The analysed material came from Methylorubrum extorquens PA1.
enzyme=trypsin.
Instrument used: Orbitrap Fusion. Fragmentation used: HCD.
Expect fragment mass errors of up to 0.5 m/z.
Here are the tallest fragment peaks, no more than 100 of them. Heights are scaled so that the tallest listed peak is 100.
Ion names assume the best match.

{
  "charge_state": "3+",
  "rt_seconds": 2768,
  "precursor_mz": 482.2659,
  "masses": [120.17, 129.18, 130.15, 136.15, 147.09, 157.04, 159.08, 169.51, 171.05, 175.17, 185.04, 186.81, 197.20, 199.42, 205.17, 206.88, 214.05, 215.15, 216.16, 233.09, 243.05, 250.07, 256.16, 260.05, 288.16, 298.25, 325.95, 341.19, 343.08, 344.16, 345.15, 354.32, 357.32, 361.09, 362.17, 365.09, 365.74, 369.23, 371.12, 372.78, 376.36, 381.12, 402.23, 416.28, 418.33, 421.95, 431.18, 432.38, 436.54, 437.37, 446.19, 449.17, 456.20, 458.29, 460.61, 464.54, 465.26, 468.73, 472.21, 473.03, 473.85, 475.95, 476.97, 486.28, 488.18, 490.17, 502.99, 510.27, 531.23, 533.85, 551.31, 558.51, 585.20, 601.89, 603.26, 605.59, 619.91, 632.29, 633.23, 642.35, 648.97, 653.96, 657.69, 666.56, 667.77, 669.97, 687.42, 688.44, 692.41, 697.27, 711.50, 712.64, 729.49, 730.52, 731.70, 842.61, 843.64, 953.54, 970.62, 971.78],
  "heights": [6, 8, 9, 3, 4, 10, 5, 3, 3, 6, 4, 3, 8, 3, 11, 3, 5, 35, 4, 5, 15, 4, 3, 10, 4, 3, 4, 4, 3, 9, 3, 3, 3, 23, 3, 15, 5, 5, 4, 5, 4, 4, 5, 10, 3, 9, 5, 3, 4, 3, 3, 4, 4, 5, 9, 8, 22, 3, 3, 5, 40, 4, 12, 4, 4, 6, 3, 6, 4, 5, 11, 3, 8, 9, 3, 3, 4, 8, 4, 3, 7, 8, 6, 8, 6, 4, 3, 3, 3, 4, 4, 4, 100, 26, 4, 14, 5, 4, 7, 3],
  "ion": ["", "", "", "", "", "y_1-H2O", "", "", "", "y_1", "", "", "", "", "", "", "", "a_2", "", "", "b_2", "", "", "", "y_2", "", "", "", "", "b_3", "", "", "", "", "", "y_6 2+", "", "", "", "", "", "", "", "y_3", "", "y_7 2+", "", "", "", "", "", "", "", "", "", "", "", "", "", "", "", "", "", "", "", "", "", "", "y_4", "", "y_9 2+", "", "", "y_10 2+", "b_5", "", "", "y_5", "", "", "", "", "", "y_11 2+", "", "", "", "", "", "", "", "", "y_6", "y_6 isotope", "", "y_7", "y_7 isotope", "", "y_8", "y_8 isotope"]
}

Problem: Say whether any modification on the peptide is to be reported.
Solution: No, none to report.

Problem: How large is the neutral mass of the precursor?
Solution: 1443.776 Da = 3 × (m/z − 1.00728).

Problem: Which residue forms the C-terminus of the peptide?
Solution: Residue: arginine (R).

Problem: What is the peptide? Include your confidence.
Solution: IETMQIPTDKIR
Confidence: 0.99
Also possible: none

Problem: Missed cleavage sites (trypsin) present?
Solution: Missed sites: 1, after K10.